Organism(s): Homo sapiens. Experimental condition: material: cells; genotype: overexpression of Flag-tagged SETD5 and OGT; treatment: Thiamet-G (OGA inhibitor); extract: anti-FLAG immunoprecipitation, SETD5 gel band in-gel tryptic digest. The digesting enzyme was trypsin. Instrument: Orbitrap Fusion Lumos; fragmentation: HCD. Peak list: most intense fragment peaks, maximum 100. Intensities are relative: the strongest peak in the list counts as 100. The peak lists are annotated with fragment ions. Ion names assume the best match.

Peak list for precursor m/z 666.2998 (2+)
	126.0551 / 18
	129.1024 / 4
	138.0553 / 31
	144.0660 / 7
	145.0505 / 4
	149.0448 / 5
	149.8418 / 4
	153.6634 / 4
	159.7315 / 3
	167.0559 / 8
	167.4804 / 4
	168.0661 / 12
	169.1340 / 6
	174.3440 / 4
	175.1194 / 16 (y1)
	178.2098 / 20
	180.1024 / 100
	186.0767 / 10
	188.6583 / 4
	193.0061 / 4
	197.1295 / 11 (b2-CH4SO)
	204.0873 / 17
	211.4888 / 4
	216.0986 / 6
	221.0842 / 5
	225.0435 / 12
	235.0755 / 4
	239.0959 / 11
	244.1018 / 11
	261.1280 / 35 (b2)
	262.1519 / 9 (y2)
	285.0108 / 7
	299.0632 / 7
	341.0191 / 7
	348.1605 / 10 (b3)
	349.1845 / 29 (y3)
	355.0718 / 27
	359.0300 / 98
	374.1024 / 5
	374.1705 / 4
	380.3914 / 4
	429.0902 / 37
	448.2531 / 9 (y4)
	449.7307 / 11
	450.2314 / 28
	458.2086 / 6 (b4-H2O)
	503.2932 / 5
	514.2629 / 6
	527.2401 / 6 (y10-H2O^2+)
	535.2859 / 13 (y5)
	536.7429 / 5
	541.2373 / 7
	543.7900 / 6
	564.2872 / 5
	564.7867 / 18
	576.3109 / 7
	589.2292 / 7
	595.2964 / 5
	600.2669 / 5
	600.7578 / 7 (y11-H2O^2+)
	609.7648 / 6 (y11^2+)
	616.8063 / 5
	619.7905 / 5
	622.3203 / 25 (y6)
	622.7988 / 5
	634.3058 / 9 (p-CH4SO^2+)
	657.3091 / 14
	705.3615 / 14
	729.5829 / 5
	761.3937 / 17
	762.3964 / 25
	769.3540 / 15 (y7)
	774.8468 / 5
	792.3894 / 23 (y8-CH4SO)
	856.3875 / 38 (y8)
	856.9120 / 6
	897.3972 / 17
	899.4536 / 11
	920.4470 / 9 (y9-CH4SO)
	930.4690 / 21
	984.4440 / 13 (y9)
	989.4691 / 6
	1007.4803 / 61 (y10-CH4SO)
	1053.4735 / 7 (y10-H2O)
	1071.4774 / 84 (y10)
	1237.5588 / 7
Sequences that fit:
1. LM[Oxidation]SQSM[Oxidation]SSVSSR (confidence 0.99)
Mods: oxidation on M2 and oxidation on M6; Molecular formula: C50H90N16O22S2; Calculated mass: 1330.5857 Da; Mass error: -0.5 ppm; Intensity explained: 36%; Cleavages seen: 11 of 11; Protein match: RB1-inducible coiled-coil protein 1 (RB1CC1, Q8TDY2); Species: Homo sapiens; Order not shown by the fragments: none